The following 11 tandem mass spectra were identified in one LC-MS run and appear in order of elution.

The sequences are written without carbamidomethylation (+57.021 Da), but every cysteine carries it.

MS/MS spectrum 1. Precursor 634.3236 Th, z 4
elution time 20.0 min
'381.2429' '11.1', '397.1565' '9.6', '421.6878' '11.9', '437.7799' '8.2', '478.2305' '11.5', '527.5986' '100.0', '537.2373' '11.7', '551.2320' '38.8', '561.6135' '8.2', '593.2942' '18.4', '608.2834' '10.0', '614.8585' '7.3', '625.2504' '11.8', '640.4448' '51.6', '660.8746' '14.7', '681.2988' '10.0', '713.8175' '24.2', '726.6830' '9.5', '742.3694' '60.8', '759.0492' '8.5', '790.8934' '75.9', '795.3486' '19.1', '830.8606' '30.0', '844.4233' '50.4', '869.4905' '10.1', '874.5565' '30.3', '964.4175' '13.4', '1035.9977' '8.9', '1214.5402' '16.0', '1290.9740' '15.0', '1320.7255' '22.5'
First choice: CVHNNPQGGHLPDYAPHPAIVLK
Estimated confidence: 90%
Peak assignments: y8++ 437.7799, b10++ 551.2320, b5 625.2504, y6 640.4448, y12++ 660.8746, int(PDYAPH) 681.2988, b13++ 713.8175, y21+++ 759.0492, b14++ 795.3486, b15++ 830.8606, y8 874.5565, b9 964.4175, b11 1214.5402, y12 1320.7255

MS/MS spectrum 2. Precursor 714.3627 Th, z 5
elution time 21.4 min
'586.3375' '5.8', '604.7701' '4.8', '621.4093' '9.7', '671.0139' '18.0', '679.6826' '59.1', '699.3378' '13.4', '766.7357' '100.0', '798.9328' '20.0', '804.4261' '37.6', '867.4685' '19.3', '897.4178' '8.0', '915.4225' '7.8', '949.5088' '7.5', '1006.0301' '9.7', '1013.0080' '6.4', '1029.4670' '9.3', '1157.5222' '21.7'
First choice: AVDHYLSENQISTVNYHGEVPAEQRVENLKK
Estimated confidence: 90%
Peak assignments: y17+++ 671.0139, b6 699.3378, y20+++ 766.7357, y14++ 798.9328, y21+++ 804.4261, y15++ 867.4685, b8-H2O 897.4178, b8 915.4225, y17++ 1006.0301, b9 1029.4670, b10 1157.5222

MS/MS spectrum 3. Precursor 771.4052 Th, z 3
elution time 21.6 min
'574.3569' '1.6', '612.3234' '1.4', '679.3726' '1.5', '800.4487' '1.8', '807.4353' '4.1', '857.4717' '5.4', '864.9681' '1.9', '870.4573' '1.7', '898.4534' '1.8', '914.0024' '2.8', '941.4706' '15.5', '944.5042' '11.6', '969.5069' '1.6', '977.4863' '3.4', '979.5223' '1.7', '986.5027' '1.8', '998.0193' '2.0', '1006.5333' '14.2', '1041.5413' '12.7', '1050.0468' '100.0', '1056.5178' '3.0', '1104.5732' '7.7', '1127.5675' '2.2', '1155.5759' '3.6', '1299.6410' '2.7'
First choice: NVSGEVIRWNNVSGPEKIDAK
Estimated confidence: 90%
Peak assignments: y5 574.3569, y7 800.4487, y14++ 807.4353, y8 857.4717, y9 944.5042, y17-NH3++ 969.5069, y18-NH3++ 998.0193, y18++ 1006.5333, b9 1041.5413, y19++ 1050.0468, b10 1155.5759

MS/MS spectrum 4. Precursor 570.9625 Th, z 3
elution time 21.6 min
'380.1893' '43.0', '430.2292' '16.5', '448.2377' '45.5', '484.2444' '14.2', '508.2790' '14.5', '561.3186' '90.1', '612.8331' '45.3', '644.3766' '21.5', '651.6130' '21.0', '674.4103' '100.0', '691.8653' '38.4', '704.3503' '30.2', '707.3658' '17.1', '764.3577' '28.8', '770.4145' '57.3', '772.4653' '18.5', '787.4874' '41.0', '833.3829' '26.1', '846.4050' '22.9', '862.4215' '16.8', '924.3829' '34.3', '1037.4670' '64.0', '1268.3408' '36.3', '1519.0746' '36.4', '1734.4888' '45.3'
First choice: IHEPETGCLLIATEK
Estimated confidence: 90%
Peak assignments: b3 380.1893, y4-H2O 430.2292, y4 448.2377, y5 561.3186, y6 674.4103, b7 764.3577, y7 787.4874, b8 924.3829, b9 1037.4670

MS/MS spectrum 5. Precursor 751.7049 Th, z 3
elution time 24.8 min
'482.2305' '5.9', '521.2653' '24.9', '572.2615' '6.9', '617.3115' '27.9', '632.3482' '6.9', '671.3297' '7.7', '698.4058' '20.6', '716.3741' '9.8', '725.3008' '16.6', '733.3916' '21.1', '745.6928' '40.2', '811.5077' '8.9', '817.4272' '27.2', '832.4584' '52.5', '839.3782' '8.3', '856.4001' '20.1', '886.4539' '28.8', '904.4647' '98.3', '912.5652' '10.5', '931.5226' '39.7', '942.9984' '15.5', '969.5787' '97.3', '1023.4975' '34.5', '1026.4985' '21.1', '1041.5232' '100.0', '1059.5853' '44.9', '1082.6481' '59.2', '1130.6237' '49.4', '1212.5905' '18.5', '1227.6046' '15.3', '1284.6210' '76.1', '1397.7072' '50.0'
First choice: HACISSSIIGWHSTVGQWAR
Estimated confidence: 99%
Peak assignments: y9++ 521.2653, y5 617.3115, y6 716.3741, b7-H2O 725.3008, precursor-H2O+++ 745.6928, y7 817.4272, b8 856.4001, y16++ 886.4539, y8 904.4647, y17++ 942.9984, y9-H2O 1023.4975, b10 1026.4985, y9 1041.5232, b11 1212.5905, y10 1227.6046, y11 1284.6210, y12 1397.7072

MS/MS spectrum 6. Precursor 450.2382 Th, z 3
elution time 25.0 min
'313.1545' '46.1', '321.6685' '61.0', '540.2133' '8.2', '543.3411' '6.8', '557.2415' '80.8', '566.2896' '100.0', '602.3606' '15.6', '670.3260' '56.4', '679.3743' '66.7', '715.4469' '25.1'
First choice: GNRNDLLDYLR
Estimated confidence: 90%
Peak assignments: b5-NH3 540.2133, b5 557.2415, y4 566.2896, b6 670.3260, y5 679.3743

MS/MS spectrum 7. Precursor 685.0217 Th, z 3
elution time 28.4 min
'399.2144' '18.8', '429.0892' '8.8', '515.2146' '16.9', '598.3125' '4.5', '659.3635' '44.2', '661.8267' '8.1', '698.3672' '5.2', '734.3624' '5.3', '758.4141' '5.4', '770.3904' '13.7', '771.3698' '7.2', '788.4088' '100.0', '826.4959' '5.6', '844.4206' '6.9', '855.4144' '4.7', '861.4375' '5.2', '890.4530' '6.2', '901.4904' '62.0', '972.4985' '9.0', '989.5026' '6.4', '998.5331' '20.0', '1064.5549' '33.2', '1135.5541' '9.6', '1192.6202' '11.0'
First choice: QKQFTVEQYIEFLSHR
Estimated confidence: 90%
Peak assignments: y3 399.2144, y5 659.3635, y6-H2O 770.3904, y6-NH3 771.3698, y6 788.4088, b7-NH3 844.4206, b7 861.4375, y14-NH3++ 890.4530, y7 901.4904, b8 989.5026, y8 1064.5549, b9-NH3 1135.5541, y9 1192.6202

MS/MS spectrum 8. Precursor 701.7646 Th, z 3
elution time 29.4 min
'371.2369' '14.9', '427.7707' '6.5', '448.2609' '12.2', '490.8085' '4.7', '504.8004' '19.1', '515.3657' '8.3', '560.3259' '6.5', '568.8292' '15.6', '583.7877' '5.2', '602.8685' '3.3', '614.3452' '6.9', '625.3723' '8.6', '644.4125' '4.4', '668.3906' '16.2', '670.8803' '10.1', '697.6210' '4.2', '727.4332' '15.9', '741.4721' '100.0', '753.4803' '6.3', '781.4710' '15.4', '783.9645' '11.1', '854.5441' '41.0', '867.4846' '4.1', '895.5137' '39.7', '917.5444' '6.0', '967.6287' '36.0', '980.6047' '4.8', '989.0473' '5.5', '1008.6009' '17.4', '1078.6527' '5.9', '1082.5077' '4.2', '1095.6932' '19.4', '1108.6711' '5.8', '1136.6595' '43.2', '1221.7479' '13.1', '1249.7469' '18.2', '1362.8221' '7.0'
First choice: IRPPGFINLQILPELVKR
Estimated confidence: 99%
Peak assignments: y6++ 371.2369, y7++ 427.7707, b8++ 448.2609, b9++ 504.8004, y4 515.3657, b10-NH3++ 560.3259, b10++ 568.8292, b11++ 625.3723, y5 644.4125, b6 668.3906, y6 741.4721, a7 753.4803, b7 781.4710, y7 854.5441, b8 895.5137, y16++ 917.5444, y8 967.6287, a9 980.6047, b9 1008.6009, y9-NH3 1078.6527, y9 1095.6932, b10 1136.6595, a11 1221.7479, b11 1249.7469, b12 1362.8221

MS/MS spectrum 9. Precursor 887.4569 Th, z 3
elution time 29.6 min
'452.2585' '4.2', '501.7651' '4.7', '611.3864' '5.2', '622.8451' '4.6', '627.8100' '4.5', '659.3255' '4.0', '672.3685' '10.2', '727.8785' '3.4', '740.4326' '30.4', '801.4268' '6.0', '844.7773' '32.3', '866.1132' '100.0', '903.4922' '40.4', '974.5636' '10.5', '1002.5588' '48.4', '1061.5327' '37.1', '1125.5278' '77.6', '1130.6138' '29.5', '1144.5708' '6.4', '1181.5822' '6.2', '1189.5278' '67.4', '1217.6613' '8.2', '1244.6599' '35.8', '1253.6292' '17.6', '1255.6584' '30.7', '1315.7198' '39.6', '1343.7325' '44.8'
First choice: RDILLEYVQNVKPEFM[Oxidation]EM[Oxidation]FVK
Estimated confidence: 90%
Peak assignments: b5 611.3864, b10++ 622.8451, y10++ 659.3255, b11++ 672.3685, b6 740.4326, b7 903.4922, a8 974.5636, b8 1002.5588, y9-CH4SO 1125.5278, b9 1130.6138, y9 1189.5278, b10 1244.6599, y10-CH4SO 1253.6292, b11 1343.7325

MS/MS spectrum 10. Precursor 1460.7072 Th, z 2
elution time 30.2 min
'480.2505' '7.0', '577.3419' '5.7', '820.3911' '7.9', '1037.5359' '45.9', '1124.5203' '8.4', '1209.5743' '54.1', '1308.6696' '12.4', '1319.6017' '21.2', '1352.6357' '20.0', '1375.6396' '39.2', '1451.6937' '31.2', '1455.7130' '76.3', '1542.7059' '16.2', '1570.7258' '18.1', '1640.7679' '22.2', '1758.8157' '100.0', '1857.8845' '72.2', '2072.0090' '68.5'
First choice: GILGYTEDDVVSTDFVGDNRSSIFDAK
Estimated confidence: 90%
Peak assignments: y4 480.2505, y9 1037.5359, y11 1209.5743, y12 1308.6696, y25++ 1375.6396, precursor-H2O++ 1451.6937, y13 1455.7130, y14 1570.7258, y16 1758.8157, y17 1857.8845, y19 2072.0090

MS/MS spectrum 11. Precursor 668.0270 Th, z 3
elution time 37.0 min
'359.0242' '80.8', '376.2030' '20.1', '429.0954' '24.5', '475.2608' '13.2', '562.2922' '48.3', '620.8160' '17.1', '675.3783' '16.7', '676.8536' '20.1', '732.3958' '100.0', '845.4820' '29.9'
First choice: LDTFYYLQLLGISVGGSR
Estimated confidence: 90%
Peak assignments: y5 475.2608, y6 562.2922, y7 675.3783, y8 732.3958, y9 845.4820

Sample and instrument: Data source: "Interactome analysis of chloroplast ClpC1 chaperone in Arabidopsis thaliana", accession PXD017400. The sample derives from Arabidopsis thaliana. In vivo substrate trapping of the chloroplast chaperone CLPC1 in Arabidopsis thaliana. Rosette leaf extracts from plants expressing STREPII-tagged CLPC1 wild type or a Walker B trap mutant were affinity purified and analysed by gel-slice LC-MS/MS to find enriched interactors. Sample details: material: rosette leaf, StrepTactin affinity eluate. Enzymatic digestion was performed using trypsin. Data were collected on Q Exactive.